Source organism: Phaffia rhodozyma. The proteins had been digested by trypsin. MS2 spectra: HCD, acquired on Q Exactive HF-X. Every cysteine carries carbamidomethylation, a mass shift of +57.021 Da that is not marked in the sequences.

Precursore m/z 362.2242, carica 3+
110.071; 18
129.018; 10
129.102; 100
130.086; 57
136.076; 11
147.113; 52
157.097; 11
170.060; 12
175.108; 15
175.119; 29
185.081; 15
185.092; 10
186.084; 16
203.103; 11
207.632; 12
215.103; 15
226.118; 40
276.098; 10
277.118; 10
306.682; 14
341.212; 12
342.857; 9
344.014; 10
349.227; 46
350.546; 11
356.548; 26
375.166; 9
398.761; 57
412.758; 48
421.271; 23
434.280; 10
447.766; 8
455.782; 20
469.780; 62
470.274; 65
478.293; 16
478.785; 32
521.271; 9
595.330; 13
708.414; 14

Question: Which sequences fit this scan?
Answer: TRRPTIVNK (0.99)

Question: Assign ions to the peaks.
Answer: y1 147.113, b3^2+ 207.632, b5^2+ 306.682, b7^2+ 412.758, b8^2+ 469.780, y1-18 129.102, y1-17 130.086, b5-17 595.330, b6-17 708.414, precursor-17^3+ 356.548

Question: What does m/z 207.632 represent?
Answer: At m/z 207.632 the ion is b3^2+, which denotes the first 3 residues (TRR), charge 2+.

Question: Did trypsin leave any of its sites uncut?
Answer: Cleavage did not occur after R2; the total is 1.

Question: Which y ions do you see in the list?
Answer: y1.

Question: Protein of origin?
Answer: Uncharacterized protein (A0A0F7SQZ9), residues 515 to 523.